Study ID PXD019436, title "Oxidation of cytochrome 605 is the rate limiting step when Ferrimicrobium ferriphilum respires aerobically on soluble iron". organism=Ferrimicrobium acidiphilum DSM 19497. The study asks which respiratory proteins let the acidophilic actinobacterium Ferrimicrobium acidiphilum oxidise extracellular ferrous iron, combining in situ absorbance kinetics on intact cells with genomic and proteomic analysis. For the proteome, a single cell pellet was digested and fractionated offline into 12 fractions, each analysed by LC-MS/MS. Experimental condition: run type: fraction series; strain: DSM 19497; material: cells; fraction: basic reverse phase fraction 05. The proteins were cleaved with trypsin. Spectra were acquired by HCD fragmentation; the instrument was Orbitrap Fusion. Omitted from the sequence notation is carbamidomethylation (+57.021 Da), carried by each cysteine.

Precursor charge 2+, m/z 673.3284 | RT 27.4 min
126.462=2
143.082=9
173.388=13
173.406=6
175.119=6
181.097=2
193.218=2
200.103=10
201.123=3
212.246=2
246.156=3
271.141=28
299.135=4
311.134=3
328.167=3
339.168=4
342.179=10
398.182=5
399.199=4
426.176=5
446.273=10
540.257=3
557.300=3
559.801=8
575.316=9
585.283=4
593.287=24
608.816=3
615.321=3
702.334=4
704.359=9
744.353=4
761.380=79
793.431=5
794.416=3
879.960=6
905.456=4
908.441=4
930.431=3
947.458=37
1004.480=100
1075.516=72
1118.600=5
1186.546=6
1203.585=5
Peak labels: 175.12 [y(1)+]; 246.16 [y(2)+]; 446.27 [y(4)+]; 575.32 [y(5)+]; 704.36 [y(6)+]; 761.38 [y(7)+]; 947.46 [y(8)+]; 1004.48 [y(9)+]; 1075.52 [y(10)+]; 1203.59 [y(11)+]; 143.08 [b(2)+]; 271.14 [b(3)+]; 342.18 [b(4)+]; 399.20 [b(5)+]; 585.28 [b(6)+]; 557.30 [y(5)-H2O+]; 744.35 [y(7)-NH3+]; 930.43 [y(8)-NH3+]; 1186.55 [y(11)-NH3+]; 593.29 [y(11)-H2O++]; 200.10 [int AQ]; 201.12 [int SL]
Proposed sequence: AAQAGWGEESLAR - confident
Modifications: none
Precursor error: +0.0 ppm
Intensity explained: 81%
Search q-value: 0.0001